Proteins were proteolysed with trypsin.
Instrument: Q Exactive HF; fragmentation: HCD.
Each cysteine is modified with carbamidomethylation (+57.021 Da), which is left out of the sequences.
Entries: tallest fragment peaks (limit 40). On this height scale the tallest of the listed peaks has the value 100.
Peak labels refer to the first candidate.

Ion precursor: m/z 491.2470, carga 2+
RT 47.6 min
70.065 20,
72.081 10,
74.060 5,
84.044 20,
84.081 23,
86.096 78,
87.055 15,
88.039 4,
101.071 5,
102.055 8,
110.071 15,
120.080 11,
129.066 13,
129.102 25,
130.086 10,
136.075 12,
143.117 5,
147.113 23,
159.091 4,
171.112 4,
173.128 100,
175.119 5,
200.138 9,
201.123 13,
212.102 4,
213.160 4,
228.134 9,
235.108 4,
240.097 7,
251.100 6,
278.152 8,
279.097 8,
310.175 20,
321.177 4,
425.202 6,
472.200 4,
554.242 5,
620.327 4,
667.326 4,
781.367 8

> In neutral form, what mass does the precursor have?
980.479 Da, found by subtracting 1.00728 from the m/z and multiplying the difference by 2.

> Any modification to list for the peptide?
No, there is none to report.

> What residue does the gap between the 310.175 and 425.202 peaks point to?
Gap 115.027: aspartate (D), residue mass 115.027.

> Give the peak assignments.
- 147.11: y1
- 310.18: y2
- 425.20: y3
- 554.24: y4
- 667.33: y5
- 781.37: y6
- 201.12: b2
- 129.10: y1-H2O
- 130.09: y1-NH3
- 173.13: a2
- 200.14: int. LN-CO
- 228.13: int. LN
- 251.10: int. DY-CO
- 279.10: int. DY
- 472.20: int. NLED
- 84.04: imm E-H2O
- 84.08: imm K-NH3
- 86.10: imm L/I
- 87.06: imm N
- 88.04: imm D
- 102.06: imm E
- 136.08: imm Y

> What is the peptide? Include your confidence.
SLNLEDYK - 0.99

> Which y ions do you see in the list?
y1, y2, y3, y4, y5 and y6.

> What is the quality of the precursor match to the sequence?
A theoretical m/z of 491.2480 puts the error at -2.1 ppm.

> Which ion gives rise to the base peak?
You are looking at a2 at m/z 173.128, which corresponds to the first 2 residues (SL), charge 1+, minus CO.

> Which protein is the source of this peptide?
RNA polymerase-associated protein RTF1 homolog (RTF1, Q92541, Homo sapiens), residues 697 to 704.